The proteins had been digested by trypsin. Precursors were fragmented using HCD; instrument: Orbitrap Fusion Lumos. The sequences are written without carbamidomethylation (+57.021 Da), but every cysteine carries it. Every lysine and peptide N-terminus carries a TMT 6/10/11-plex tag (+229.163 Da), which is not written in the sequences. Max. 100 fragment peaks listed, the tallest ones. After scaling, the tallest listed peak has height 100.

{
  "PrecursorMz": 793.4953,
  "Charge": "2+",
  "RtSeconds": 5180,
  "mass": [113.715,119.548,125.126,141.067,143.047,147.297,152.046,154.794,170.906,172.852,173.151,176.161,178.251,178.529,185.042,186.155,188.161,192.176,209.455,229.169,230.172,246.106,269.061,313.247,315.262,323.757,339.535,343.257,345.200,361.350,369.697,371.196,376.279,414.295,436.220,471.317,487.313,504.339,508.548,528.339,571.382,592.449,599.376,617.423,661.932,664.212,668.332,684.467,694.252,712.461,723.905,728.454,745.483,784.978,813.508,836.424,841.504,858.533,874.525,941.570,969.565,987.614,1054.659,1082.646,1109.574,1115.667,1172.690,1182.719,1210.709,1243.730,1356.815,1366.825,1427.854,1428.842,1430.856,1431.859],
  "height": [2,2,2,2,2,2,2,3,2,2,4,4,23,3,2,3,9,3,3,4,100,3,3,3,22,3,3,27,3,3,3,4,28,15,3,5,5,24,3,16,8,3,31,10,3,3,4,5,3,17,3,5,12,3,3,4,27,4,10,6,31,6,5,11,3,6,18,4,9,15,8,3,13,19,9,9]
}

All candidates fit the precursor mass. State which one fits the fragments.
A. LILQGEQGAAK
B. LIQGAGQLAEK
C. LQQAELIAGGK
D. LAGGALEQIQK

D, i.e. LAGGALEQIQK.

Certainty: firm
Matched peaks: 230.17 [cleaved tag], 315.26 [a1+], 343.26 [b1+], 371.20 [internal LEQ], 376.28 [y1+], 414.30 [b2+], 471.32 [b3+], 487.31 [y2-NH3+], 504.34 [y2+], 528.34 [b4+], 571.38 [a5+], 599.38 [b5+], 617.42 [y3+], 684.47 [a6+], 712.46 [b6+], 728.45 [y4-NH3+], 745.48 [y4+], 784.98 [precursor-NH3++], 813.51 [a7+], 841.50 [b7+], 874.53 [y5+], 941.57 [a8+], 969.57 [b8+], 987.61 [y6+], 1054.66 [a9+], 1082.65 [b9+], 1115.67 [y8+], 1172.69 [y9+], 1182.72 [a10+], 1210.71 [b10+], 1243.73 [y10+]